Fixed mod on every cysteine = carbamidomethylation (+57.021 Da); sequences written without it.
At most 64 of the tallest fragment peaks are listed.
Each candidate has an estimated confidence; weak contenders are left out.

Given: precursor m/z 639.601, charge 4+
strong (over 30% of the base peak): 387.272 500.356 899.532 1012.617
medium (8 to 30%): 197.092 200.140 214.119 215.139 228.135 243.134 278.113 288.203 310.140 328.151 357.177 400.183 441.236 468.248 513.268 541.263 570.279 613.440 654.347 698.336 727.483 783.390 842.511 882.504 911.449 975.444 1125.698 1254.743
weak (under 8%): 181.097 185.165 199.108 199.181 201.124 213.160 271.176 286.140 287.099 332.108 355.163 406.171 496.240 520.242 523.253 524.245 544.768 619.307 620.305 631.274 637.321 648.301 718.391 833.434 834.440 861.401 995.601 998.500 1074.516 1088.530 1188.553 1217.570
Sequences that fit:
1. VNPTELEQYNIEILGDNLIVIR, 0.99
Mods: none
Chemical formula: C114H187N29O37
Intensity explained: 85%
Bond coverage: 17 of 21
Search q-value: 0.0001
Measured neutral mass: 2554.375 Da
Order not shown by the fragments: V1-N2, P3-E5, I21-R22
Interpreted peaks:
* 181.097 = int(PT-H2O)
* 185.165 = int(IV-CO)
* 197.092 = b2-NH3
* 199.108 = int(PT)
* 200.140 = int(NI-CO)
* 213.160 = int(IV)
* 214.119 = b2
* 215.139 = int(EL-CO)
* 228.135 = int(NI)
* 243.134 = int(EL)
* 271.176 = y2-NH3
* 278.113 = int(YN)
* 286.140 = int(LGD)
* 287.099 = int(GDN)
* 288.203 = y2
* 310.140 = int(PTE-H2O)
* 328.151 = int(PTE)
* 357.177 = int(NIE)
* 387.272 = y3
* 400.183 = int(LGDN)
* 406.171 = int(QYN)
* 441.236 = int(PTEL)
* 500.356 = y4
* 513.268 = a5
* 520.242 = int(YNIE)
* 523.253 = b5-H2O
* 541.263 = b5
* 570.279 = int(PTELE)
* 613.440 = y5
* 637.321 = b6-NH3
* 654.347 = b6
* 698.336 = int(PTELEQ)
* 727.483 = y6
* 783.390 = b7
* 842.511 = y7
* 882.504 = y8-NH3
* 899.532 = y8
* 911.449 = b8
* 1012.617 = y9
* 1074.516 = b9
* 1125.698 = y10
* 1188.553 = b10
* 1254.743 = y11

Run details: Peptides were generated by digestion with trypsin. Fragmentation technique: HCD.